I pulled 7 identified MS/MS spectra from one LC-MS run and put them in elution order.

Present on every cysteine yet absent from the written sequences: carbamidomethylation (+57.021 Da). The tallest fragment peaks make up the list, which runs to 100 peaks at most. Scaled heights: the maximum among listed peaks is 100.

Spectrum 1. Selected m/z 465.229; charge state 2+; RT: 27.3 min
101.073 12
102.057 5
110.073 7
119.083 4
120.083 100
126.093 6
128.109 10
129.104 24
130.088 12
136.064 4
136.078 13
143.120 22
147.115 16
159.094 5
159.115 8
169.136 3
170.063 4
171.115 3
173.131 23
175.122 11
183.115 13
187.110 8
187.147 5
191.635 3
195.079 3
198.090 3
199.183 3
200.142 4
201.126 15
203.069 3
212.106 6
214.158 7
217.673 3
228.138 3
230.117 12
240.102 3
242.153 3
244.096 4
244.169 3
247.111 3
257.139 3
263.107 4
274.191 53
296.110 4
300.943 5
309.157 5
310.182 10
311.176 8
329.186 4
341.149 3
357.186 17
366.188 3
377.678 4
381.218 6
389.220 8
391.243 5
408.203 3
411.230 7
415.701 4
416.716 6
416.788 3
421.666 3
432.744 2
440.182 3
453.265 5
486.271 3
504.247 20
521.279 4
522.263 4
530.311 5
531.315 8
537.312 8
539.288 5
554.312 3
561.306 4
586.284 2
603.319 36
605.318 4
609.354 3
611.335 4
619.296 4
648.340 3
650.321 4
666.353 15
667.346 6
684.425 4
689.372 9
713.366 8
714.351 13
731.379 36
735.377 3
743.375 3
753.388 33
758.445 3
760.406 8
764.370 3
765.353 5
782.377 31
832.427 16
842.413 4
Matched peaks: 147.115 y1, 310.182 y2, 411.230 y3, 539.288 y4, 667.346 y5, 782.377 y6, 263.107 b2, 129.104 y1-H2O, 130.088 y1-NH3, 521.279 y4-H2O, 522.263 y4-NH3, 650.321 y5-NH3, 764.370 y6-H2O, 765.353 y6-NH3, 101.073 Imm-Q, 120.083 Imm-F, 136.078 Imm-Y
Possible sequences: {"FN(deam)QQTYK": "very high, 99%"}
Modified residues: deamidation on N2
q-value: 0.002
Stretches of unproven order: none

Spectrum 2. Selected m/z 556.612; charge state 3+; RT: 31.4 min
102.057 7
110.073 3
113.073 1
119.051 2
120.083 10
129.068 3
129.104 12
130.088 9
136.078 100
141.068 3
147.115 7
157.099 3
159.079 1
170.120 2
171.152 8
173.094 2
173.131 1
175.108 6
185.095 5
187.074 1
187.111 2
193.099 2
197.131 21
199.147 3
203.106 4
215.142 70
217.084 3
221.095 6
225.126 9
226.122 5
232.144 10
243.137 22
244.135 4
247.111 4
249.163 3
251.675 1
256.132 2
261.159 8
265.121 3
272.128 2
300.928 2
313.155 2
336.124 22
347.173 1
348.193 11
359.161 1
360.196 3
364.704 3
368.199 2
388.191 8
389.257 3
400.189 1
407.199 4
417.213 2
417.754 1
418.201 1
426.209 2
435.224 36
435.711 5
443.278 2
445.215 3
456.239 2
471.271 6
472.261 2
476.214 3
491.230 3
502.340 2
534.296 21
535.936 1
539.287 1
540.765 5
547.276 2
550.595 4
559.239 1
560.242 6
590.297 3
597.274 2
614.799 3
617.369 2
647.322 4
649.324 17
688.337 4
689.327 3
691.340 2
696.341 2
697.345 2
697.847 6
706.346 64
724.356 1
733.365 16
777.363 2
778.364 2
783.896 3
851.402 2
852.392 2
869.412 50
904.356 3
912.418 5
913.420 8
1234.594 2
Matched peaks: 232.144 y2, 347.173 y3, 476.214 y4, 491.230 y8++, 540.765 y9++, 590.297 y10++, 647.322 y11++, 697.847 y12++, 733.365 y13++, 783.896 y14++, 203.106 b2, 689.327 y12-NH3++, 724.356 y13-H2O++, 185.095 b2-H2O, 256.132 b3-H2O, 175.108 a2, 388.191 int. TATN, 102.057 Imm-E, 136.078 Imm-Y
Possible sequences: {"TTATNVVAYRDEN(deam)GR": "very high, 98%"}
Modified residues: deamidation on N13
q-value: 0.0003
Stretches of unproven order: A8-D11, G14-R15

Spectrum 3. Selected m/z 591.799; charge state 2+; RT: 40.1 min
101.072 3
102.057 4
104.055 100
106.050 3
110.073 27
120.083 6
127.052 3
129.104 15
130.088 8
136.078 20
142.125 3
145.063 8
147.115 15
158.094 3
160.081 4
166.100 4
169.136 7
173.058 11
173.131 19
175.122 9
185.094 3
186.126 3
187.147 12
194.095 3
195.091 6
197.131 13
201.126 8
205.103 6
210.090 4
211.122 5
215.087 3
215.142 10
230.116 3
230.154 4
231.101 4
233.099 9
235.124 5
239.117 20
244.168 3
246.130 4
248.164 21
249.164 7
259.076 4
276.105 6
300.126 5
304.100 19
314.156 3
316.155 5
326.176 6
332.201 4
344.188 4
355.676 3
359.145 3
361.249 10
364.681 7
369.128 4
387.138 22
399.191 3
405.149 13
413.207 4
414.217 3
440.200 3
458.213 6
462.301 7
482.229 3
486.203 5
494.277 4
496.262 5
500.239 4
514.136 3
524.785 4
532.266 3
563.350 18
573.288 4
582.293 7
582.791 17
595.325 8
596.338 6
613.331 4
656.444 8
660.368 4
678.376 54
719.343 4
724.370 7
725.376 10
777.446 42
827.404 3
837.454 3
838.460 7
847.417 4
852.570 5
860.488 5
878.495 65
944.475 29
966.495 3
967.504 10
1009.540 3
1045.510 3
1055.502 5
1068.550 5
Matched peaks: 147.115 y1, 248.164 y2, 361.249 y3, 462.301 y4, 563.350 y5, 678.376 y6, 777.446 y7, 878.495 y8, 1009.540 y9, 173.058 b2, 304.100 b3, 405.149 b4, 129.104 y1-H2O, 130.088 y1-NH3, 230.154 y2-H2O, 660.368 y6-H2O, 860.488 y8-H2O, 496.262 y9-H2O++, 387.138 b4-H2O, 486.203 b5-H2O, 145.063 a2, 276.105 a3, 582.293 prec-H2O++, 173.131 int. TV-CO, 187.147 int. TL-CO, 197.131 int. TL-H2O, 201.126 int. TV, 205.103 int. MT-CO, 215.087 int. MT-H2O, 215.142 int. TL, 233.099 int. MT, 316.155 int. TVD, 104.055 Imm-M, 582.791 prec-H2O++ isotope
Possible sequences: {"DGMTVDTTLTK as its M+1 isotope": "very high, 99%"}
Modified residues: none
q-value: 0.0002
Protein match: Sugar ABC transporter ATP-binding protein (RAK27_09705, A0AAW9JWE7)
Species: Carnobacterium maltaromaticum
Stretches of unproven order: D1-G2

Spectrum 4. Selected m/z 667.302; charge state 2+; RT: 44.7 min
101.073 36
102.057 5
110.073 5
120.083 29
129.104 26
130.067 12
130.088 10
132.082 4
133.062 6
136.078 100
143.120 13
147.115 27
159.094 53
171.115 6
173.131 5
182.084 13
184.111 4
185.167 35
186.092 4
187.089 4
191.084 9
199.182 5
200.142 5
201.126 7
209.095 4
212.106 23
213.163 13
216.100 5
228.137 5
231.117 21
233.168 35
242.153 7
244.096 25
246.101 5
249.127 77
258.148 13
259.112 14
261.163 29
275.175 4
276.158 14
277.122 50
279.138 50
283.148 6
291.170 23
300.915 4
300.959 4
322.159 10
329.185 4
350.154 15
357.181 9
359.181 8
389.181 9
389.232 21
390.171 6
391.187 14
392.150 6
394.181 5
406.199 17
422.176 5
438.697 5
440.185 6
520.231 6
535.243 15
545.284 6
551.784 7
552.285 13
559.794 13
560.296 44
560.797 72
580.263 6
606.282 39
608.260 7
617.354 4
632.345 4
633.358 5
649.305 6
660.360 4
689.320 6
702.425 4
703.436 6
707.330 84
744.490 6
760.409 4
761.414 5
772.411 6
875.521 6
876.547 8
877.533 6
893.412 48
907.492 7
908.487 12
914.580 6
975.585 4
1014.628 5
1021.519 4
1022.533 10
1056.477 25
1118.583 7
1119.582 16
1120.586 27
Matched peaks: 147.115 y1, 291.170 y3, 406.199 y4, 535.243 y5, 606.282 y6, 707.330 y7, 893.412 y8, 1056.477 y9, 277.122 b2, 440.185 b3, 129.104 y1-H2O, 130.088 y1-NH3, 689.320 y7-H2O, 438.697 y8-NH3++, 520.231 y9-NH3++, 259.112 b2-H2O, 422.176 b3-H2O, 608.260 b4-H2O, 102.057 a1, 249.127 a2, 322.159 int. YW-CO, 350.154 int. YW, 120.083 Imm-F, 136.078 Imm-Y, 159.094 Imm-W
Possible sequences: {"EFYWTAEDGSK as its M+1 isotope": "very high, 99%"}
Modified residues: none
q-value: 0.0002
Protein match: Glycoside hydrolase family 38 C-terminal domain-containing protein (RAK27_00150, A0AAW9JTP4)
Species: Carnobacterium maltaromaticum
Stretches of unproven order: E1-F2, G9-S10

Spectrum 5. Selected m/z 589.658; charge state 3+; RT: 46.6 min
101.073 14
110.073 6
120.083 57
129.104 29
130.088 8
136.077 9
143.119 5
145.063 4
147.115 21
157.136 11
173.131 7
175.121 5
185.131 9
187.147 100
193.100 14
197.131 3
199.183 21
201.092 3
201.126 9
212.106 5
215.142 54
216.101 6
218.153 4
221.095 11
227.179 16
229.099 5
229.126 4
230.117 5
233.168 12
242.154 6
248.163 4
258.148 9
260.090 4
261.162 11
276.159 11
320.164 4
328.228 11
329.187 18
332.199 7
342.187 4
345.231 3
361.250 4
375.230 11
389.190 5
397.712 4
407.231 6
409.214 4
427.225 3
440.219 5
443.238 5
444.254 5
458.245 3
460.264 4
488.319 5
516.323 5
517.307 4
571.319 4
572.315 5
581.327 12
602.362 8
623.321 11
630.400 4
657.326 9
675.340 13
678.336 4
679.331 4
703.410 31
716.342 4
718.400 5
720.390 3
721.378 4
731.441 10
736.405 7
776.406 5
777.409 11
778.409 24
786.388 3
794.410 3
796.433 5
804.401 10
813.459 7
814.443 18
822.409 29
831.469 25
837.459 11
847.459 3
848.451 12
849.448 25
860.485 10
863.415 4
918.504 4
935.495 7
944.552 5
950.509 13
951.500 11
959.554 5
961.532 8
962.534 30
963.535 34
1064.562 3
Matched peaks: 147.115 y1, 276.159 y2, 375.230 y3, 488.319 y4, 602.362 y5, 703.410 y6, 831.469 y7, 944.552 y8, 444.254 b4, 675.340 b7, 822.409 b8, 935.495 b9, 129.104 y1-H2O, 130.088 y1-NH3, 258.148 y2-H2O, 813.459 y7-H2O, 814.443 y7-NH3, 407.231 y7-H2O++, 427.225 b4-NH3, 657.326 b7-H2O, 804.401 b8-H2O, 794.410 a8, 260.090 int. DSG, 329.187 int. TNL, 101.073 Imm-Q, 120.083 Imm-F
Possible sequences: {"SKLDSGSFLQTNLVEK as its M+1 isotope": "very high, 98%"}
Modified residues: none
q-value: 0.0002
Protein match: 3'-5' exonuclease DinG (dinG, A0AAW9K8G3)
Species: Carnobacterium maltaromaticum
Stretches of unproven order: S1-D4, S5-S7

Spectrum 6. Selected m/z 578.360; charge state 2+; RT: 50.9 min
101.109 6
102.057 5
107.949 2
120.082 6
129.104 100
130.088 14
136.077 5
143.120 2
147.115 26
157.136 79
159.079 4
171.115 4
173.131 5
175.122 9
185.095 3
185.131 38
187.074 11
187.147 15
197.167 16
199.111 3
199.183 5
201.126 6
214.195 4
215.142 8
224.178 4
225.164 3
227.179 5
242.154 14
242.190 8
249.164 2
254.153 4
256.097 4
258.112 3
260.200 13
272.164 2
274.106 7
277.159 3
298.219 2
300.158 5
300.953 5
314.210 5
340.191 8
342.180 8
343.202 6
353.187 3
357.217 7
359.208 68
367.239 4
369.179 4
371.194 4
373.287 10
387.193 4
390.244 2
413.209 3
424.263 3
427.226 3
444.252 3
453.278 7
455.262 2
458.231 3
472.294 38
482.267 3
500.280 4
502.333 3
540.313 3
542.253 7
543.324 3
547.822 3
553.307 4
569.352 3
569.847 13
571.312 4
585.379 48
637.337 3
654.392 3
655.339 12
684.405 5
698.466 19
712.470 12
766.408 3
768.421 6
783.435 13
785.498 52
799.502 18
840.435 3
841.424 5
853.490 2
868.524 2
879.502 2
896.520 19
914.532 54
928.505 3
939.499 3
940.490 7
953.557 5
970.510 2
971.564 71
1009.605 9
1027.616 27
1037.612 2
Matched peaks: 147.115 y1, 260.200 y2, 373.287 y3, 502.333 y4, 712.470 y6, 799.502 y7, 914.532 y8, 1027.616 y9, 242.190 b2, 357.217 b3, 444.252 b4, 654.392 b6, 783.435 b7, 896.520 b8, 1009.605 b9, 129.104 y1-H2O, 130.088 y1-NH3, 224.178 b2-H2O, 225.164 b2-NH3, 340.191 b3-NH3, 427.226 b4-NH3, 766.408 b7-NH3, 879.502 b8-NH3, 101.109 a1, 214.195 a2, 868.524 a8, 569.352 prec-H2O++, 569.847 prec-NH3++, 413.209 int. IDSP, 453.278 int. PLEL, 102.057 Imm-E
Possible sequences: {"KIDSPLELIK": "very high, 99%"}
Modified residues: none
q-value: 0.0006
Protein match: D-ribose ABC transporter substrate-binding protein (RAK27_09695, A0AAW9K6B9)
Species: Carnobacterium maltaromaticum
Stretches of unproven order: P5-L6

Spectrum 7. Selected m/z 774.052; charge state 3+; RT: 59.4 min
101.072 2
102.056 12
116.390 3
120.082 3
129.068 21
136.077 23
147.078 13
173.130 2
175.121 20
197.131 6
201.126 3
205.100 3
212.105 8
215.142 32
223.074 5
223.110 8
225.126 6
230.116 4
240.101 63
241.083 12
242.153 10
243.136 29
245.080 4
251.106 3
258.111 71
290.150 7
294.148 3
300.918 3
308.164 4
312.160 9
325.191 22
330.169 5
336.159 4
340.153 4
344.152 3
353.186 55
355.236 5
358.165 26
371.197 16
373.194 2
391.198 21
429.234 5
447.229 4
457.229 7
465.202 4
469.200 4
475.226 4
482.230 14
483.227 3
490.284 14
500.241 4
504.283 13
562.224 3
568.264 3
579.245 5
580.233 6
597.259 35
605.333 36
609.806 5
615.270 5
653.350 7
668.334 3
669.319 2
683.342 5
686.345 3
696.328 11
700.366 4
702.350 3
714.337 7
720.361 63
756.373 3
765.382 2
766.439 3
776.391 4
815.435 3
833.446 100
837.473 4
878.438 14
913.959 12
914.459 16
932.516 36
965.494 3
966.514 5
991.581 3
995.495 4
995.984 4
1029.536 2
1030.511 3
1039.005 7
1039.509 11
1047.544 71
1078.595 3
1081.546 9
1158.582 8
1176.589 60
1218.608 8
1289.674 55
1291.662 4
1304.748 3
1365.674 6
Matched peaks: 175.121 y1, 490.284 y4, 653.350 y5, 766.439 y6, 837.473 y7, 966.514 y8, 1081.546 y9, 1218.608 y10, 609.806 y10++, 1365.674 y11, 683.342 y11++, 776.391 y13++, 878.438 y15++, 913.959 y16++, 995.495 y17++, 1039.005 y18++, 243.136 b2, 330.169 b3, 225.126 b2-H2O, 312.160 b3-H2O, 475.226 b4-H2O, 102.056 a1, 215.142 a2, 120.082 Imm-F, 136.077 Imm-Y, 914.459 y16++ isotope, 1039.509 y18++ isotope
Possible sequences: {"ELSYAGFSVFHDEALYPAFR as its M+1 isotope": "very high, 99%"}
Modified residues: none
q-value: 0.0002
Protein match: Aspartokinase (RAK27_01810, A0AAW9JV98)
Species: Carnobacterium maltaromaticum
Stretches of unproven order: E1-L2, G6-F7, S8-V9, P17-F19

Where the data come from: Recorded for this sample: material: bacterial cells; medium: meat simulation medium; time: exponential growth phase. enzyme=trypsin. Fragment spectra were generated by HCD and measured on Q Exactive HF-X.